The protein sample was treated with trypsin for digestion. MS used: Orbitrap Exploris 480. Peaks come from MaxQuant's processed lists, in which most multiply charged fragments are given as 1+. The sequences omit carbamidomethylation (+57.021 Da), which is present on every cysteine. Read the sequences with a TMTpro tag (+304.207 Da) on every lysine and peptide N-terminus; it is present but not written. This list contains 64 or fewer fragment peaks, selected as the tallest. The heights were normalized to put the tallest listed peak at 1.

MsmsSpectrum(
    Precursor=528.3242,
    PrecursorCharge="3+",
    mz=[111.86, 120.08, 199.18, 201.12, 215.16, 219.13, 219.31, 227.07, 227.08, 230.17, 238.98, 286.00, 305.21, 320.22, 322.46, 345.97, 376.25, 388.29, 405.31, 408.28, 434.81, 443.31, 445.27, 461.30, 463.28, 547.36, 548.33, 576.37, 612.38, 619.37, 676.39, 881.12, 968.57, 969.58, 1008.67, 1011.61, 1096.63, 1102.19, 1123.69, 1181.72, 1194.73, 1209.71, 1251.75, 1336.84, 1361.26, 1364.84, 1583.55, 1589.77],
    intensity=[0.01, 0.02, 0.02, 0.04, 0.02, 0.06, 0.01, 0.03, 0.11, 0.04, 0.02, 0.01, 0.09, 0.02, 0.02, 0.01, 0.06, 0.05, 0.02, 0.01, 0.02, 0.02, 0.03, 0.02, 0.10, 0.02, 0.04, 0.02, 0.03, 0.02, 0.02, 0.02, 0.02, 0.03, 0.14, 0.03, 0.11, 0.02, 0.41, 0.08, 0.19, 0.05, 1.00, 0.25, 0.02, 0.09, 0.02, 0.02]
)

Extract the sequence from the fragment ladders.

With m/z 528.3242 and charge 3+, the precursor has a neutral mass of 1581.951 Da.

b ladder (N-terminus first), start = proton (1.007):
b1 376.25: +375.24 = A with the terminal +304.21
b2 463.28: +87.03 = S
b3 576.37: +113.09 = L/I
b4 1008.67: +432.30 = K(+304.21)
b5 1123.69: +115.02 = D
b6 1194.73: +71.04 = A
b7 1251.75: +57.02 = G
b8 1364.84: +113.09 = L/I
Taking water and the last b ion from MH+ leaves 200.11 = maybe L/I + S, or T + V; order not shown

What the steps support is ASLKDAGL{200.11}; they leave the rest open. Any L could be I.

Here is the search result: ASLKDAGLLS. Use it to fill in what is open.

Gap 200.11 -> LS (200.116)
Whole peptide: calculated 1581.959 Da, measured 1581.951.

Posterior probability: 99%
Peak identities:
m/z 219.13: y2
m/z 376.25: b1
m/z 463.28: b2
m/z 576.37: b3
m/z 1008.67: b4
m/z 1123.69: b5
m/z 1194.73: b6
m/z 1251.75: b7
m/z 1364.84: b8
m/z 201.12: y2-H2O
m/z 445.27: b2-H2O
m/z 1336.84: a8
m/z 548.33: int KD
m/z 619.37: int KDA
m/z 676.39: int KDAG
m/z 305.21: whole tag